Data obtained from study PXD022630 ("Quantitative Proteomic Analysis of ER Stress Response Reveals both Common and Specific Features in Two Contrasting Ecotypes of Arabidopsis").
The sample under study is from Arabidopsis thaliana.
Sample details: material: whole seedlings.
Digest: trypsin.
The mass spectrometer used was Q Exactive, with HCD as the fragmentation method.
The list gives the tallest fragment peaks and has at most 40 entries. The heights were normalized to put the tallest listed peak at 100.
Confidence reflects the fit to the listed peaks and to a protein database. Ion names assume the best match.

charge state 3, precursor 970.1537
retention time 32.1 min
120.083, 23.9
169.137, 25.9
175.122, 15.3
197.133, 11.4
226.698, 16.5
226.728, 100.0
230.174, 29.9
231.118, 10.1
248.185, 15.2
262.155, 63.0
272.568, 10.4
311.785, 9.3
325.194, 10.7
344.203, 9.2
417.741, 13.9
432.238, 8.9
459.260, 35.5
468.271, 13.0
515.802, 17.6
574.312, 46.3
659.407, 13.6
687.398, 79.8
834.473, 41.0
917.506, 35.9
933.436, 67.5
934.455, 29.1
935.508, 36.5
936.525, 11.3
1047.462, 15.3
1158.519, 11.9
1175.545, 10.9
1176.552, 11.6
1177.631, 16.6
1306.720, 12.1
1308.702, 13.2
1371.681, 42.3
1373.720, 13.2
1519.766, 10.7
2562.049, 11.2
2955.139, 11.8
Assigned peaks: y1 at 175.122, y2 at 262.155, y9 at 933.436, y10 at 1047.462, y11 at 1175.545, y13 at 1371.681, b2 at 432.238, b4 at 574.312, b5 at 687.398, b6 at 834.473, b7 at 935.508, b9 at 1177.631, b10 at 1306.720, y11-NH3 at 1158.519, b7-H2O at 917.506, b13-H2O at 1519.766, a5 at 659.407, int. PV-CO at 169.137, int. PV at 197.133, int. PVQ at 325.194, immonium F at 120.083, intact tag at 230.174, y9 isotope at 934.455, b7 isotope at 936.525, y11 isotope at 1176.552
Top candidate: [TMT6plex]-SDAALFTLEEGSSPVQNPSTAAEDSR
Certainty: 0.99
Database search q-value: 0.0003; Measured neutral mass: 2907.439 Da; Order taken from the database: S1-D2, L8-E9, G11-S13, P14-V15, P18-D24